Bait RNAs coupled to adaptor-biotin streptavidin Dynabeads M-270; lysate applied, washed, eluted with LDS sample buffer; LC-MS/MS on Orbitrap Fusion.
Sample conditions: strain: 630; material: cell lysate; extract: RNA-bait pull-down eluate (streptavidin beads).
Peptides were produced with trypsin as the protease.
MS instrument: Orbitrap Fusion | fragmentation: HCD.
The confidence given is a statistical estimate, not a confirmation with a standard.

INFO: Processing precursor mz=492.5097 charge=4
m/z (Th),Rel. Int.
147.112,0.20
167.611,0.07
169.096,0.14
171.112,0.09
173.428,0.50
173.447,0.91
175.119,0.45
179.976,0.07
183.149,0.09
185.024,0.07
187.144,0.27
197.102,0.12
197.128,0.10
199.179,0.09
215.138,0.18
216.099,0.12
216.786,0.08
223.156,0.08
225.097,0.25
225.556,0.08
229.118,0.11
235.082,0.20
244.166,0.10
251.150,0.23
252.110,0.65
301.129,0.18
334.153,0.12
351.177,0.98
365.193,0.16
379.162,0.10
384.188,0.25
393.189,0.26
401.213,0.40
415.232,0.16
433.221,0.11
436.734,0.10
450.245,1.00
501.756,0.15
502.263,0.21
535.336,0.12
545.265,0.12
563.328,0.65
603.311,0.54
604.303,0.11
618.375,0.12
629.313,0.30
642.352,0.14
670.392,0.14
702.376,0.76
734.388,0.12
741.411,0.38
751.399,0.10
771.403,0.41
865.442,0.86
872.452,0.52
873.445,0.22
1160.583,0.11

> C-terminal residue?
Arginine, written R.

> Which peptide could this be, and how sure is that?
NHVVIFPASHYVTTPER (99%)

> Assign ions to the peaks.
ion	m/z
int PA	169.10
y1	175.12
int SH-CO	197.10
int SH	225.10
b2-NH3	235.08
b2	252.11
int HY	301.13
b3-NH3	334.15
b3	351.18
y3-NH3	384.19
int PASH	393.19
y3	401.21
y7^2+	433.22
b4	450.25
y8^2+	501.76
y4	502.26
a5	535.34
y9^2+	545.27
b5	563.33
y5	603.31
y11^2+	629.31
y6	702.38
y7	865.44
y10	1160.58

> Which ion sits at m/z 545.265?
The peak at m/z 545.265 is the ion y9^2+, which here means the last 9 residues (SHYVTTPER), charge 2+.

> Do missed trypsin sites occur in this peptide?
No site was missed.

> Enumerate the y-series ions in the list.
y1, y3, y4, y5, y6, y7, y8, y9, y10 and y11.

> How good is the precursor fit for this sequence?
With a calculated m/z of 492.5088, the error comes to +1.8 ppm.